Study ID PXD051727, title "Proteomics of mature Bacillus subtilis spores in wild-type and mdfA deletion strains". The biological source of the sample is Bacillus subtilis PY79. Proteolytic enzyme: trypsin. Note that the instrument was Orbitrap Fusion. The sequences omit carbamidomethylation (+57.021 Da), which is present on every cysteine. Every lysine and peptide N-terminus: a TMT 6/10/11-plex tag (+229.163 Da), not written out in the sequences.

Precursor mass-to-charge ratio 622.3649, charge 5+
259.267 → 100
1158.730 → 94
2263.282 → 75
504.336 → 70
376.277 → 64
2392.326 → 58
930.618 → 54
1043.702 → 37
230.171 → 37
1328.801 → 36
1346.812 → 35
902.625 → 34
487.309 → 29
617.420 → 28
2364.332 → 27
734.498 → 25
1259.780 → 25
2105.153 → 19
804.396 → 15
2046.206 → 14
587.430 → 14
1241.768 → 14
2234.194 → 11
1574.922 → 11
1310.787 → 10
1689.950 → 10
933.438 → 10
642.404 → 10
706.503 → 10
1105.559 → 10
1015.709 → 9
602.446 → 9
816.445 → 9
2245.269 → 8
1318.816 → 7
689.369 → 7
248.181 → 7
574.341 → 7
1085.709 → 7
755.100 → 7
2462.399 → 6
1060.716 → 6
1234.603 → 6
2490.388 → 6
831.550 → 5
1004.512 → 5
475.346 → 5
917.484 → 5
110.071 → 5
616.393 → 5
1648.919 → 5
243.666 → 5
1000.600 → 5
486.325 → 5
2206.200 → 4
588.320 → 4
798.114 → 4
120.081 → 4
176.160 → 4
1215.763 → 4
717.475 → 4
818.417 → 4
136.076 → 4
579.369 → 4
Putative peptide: KFPVLN(deam)TSIDDKTDEVIQK, probability 99%
Mods: deamidation on N6
Calculated monoisotopic mass: 3106.7937 Da
Mass error: -1.8 ppm
Cleavages seen: 16 of 18
Protein match: Dihydrolipoyllysine-residue acetyltransferase component of pyruvate dehydrogenase complex (pdhC, P21883)
Residues the ladder does not order: K12-D14
Peaks accounted for: {"120.081": "immonium F", "230.171": "intact tag", "376.277": "y(1)", "486.325": "y(2)-H2O", "487.309": "y(2)-NH3", "504.336": "y(2)", "574.341": "internal DKT", "587.430": "b(1)", "588.320": "internal DDK", "617.420": "y(3)", "689.369": "internal DDKT", "706.503": "a(2)", "717.475": "b(2)-NH3", "734.498": "b(2)", "755.100": "b(14)(3+)", "798.114": "b(15)(3+)", "816.445": "y(10)-NH3(2+)", "831.550": "b(3)", "902.625": "a(4)", "930.618": "b(4)", "1015.709": "a(5)", "1043.702": "b(5)", "1158.730": "b(6)", "1241.768": "b(7)-H2O", "1259.780": "b(7)", "1318.816": "a(8)", "1328.801": "b(8)-H2O", "1346.812": "b(8)", "1574.922": "b(10)", "1648.919": "y(10)", "1689.950": "b(11)", "2245.269": "b(14)-H2O", "2263.282": "b(14)", "2364.332": "a(15)", "2392.326": "b(15)"}